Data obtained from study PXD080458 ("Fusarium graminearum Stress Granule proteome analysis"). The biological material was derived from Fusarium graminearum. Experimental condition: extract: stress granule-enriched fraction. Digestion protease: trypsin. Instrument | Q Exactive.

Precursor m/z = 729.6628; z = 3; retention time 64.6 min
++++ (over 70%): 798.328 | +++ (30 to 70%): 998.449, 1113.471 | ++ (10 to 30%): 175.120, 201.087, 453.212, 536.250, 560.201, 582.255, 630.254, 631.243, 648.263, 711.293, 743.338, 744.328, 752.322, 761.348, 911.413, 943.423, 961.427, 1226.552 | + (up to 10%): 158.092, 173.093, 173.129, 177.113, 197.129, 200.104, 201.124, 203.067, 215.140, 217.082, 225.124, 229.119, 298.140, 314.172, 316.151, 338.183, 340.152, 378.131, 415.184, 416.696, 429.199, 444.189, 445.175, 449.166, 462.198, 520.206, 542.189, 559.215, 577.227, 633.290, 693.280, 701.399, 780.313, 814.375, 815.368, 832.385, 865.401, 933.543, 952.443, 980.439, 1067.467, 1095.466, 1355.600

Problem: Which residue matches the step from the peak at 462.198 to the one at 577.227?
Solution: Taking the difference yields 115.029, in agreement with aspartate (D), residue mass 115.027.

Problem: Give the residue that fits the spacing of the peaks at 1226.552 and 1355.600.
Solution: Spacing 129.048 -> glutamate (E), residue mass 129.043.

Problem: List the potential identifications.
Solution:
* QAFDDAIAELDSLSEES[+27.9949]YR	90%

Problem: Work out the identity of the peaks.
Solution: 175.120 (y1), 338.183 (y2), 453.212 (y3), 582.255 (y4), 711.293 (y5), 798.328 (y6), 911.413 (y7), 998.449 (y8), 1113.471 (y9), 1226.552 (y10), 1355.600 (y11), 200.104 (b2), 462.198 (b4), 577.227 (b5), 648.263 (b6), 761.348 (b7), 832.385 (b8), 961.427 (b9), 158.092 (y1-NH3), 693.280 (y5-H2O), 780.313 (y6-H2O), 980.439 (y8-H2O), 1095.466 (y9-H2O), 444.189 (b4-H2O), 445.175 (b4-NH3), 559.215 (b5-H2O), 560.201 (b5-NH3), 630.254 (b6-H2O), 631.243 (b6-NH3), 743.338 (b7-H2O), 744.328 (b7-NH3), 814.375 (b8-H2O), 943.423 (b9-H2O), 173.093 (internal AE-CO), 173.129 (internal SL-CO), 201.087 (internal AE), 201.124 (internal SL), 203.067 (internal DS), 217.082 (internal SE), 229.119 (internal LD), 298.140 (internal LDS-H2O), 314.172 (internal IAE), 316.151 (internal LDS), 378.131 (internal FDD), 415.184 (internal DDAI), 429.199 (internal AELD), 449.166 (internal AFDD)

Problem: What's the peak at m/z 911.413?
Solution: The signal at m/z 911.413 corresponds to y7, namely the last 7 residues (LSEESYR), charge 1+.

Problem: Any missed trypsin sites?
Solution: Zero missed sites.